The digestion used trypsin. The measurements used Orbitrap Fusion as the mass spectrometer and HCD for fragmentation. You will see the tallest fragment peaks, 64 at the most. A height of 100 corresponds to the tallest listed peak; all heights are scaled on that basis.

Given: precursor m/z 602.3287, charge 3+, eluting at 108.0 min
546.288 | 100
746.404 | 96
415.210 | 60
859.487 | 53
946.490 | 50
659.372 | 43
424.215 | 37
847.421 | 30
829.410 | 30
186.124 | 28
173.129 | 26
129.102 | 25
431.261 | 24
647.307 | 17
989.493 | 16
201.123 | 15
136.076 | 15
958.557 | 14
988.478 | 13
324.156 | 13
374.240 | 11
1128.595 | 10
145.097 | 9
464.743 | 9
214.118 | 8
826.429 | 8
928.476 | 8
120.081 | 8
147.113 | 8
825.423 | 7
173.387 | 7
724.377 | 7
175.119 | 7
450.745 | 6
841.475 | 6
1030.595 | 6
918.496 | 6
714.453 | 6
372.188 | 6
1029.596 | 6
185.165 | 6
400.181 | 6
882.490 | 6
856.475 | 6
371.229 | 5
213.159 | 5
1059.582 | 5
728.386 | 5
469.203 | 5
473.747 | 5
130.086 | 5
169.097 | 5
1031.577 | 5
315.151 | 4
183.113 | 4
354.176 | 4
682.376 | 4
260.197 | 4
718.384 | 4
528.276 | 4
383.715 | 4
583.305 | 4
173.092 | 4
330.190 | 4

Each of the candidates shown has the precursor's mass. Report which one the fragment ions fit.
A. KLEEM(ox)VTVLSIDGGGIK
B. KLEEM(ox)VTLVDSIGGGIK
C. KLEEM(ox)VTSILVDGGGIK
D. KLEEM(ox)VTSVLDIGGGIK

A, that is, KLEEM(ox)VTVLSIDGGGIK. Count the b and y ions that match: 18 for A, 12 for B, 11 for C and 12 for D.

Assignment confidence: 99%
Peaks accounted for:
147.113 y1
260.197 y2
374.240 y4
431.261 y5
546.288 y6
659.372 y7
330.190 y7^2
746.404 y8
859.487 y9
958.557 y10
371.229 b3
647.307 b5
324.156 b5^2
847.421 b7
424.215 b7^2
946.490 b8
473.747 b8^2
1059.582 b9
129.102 y1-H2O
130.086 y1-NH3
528.276 y6-H2O
841.475 y9-H2O
583.305 b5-CH4SO
315.151 b5-H2O^2
682.376 b6-CH4SO
829.410 b7-H2O
415.210 b7-H2O^2
882.490 b8-CH4SO
928.476 b8-H2O
464.743 b8-H2O^2
1128.595 b10-H2O
918.496 a8
1031.577 a9
173.129 internal VT-CO
183.113 internal VT-H2O
185.165 internal VL-CO
201.123 internal VT
213.159 internal VL